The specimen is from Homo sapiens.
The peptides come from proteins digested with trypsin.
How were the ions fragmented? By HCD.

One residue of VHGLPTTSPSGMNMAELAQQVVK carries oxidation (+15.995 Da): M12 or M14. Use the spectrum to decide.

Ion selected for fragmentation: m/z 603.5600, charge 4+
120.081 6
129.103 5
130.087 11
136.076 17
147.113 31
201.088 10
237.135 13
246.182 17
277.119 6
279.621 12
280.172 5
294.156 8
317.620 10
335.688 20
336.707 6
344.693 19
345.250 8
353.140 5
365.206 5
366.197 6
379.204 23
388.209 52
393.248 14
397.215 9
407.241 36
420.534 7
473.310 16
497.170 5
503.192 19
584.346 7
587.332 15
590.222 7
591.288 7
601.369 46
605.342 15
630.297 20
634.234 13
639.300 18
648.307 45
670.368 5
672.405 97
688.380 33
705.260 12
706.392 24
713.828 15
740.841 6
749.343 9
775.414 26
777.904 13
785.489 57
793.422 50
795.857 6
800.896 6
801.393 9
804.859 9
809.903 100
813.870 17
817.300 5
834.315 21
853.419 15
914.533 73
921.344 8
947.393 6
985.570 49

There is a fit between b12^2 at 591.288 and b13^2 at 648.307 and M12, and none between b12^2 at 591.288 and b13^2 at 648.307 and M14. The residue carrying it is M12: VHGLPTTSPSGM[+15.9949]NMAELAQQVVK.

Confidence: 0.95
What each peak is:
147.113: y1
246.182: y2
345.250: y3
473.310: y4
601.369: y5
672.405: y6
336.707: y6^2
785.489: y7
393.248: y7^2
914.533: y8
985.570: y9
809.903: y15^2
853.419: y16^2
237.135: b2
294.156: b3
407.241: b4
605.342: b6
706.392: b7
793.422: b8
397.215: b8^2
591.288: b12^2
648.307: b13^2
713.828: b14^2
749.343: b15^2
813.870: b16^2
129.103: y1-H2O
130.087: y1-NH3
584.346: y5-NH3
777.904: y15-CH4SO^2
800.896: y15-H2O^2
801.393: y15-NH3^2
587.332: b6-H2O
688.380: b7-H2O
344.693: b7-H2O^2
775.414: b8-H2O
388.209: b8-H2O^2
639.300: b13-H2O^2
804.859: b16-H2O^2
201.088: internal AE
503.192: internal PSGM[+15.9949]N
634.234: internal PSGM[+15.9949]NM